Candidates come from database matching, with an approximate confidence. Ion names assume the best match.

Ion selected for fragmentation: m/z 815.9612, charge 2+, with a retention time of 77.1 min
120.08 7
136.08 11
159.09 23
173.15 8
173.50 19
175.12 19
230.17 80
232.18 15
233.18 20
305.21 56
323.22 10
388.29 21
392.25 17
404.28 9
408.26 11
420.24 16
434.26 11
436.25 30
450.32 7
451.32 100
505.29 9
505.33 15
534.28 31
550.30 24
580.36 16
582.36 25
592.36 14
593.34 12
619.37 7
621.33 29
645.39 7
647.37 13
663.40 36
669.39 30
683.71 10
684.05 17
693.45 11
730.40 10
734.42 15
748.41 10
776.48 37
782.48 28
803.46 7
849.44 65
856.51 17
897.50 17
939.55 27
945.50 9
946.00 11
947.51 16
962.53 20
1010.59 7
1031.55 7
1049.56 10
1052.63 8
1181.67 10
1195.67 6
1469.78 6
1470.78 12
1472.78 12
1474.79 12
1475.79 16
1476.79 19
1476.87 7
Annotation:
y1 451.32
y2 582.36
y3 669.39
y4 782.48
y5 897.50
y6 1010.59
y8 1195.67
b1 436.25
b2 550.30
b3 621.33
b4 734.42
b5 849.44
b6 962.53
b7 1049.56
b6-17 945.50
b7-18 1031.55
a1 408.26
a3 593.34
cleaved tag 305.21
Sequence: [TMTpro]-MNALDLSMK[TMTpro] (confidence 99%)
PTMs: a TMTpro tag on the N-terminus and a TMTpro tag on K9
Precursor error: -0.1 ppm
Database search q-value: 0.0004
Organism: Rattus norvegicus
Measured neutral mass: 1629.908 Da
Order taken from the database: none
Apparently also in the isolation window: [TMTpro]-SLSAIYLEK[TMTpro]/2 at m/z 816.50, with b2 505.33, y2 580.36, b3 592.36, b4 663.40, y3 693.45, b5 776.48, y4 856.51, b6 939.55, b7 1052.63, b8 1181.67

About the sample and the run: The sample originates from Rattus norvegicus. Recorded for this sample: material: whole brain. The proteins had been digested by trypsin. For these measurements the instrument was Orbitrap Fusion and fragmentation was done by HCD.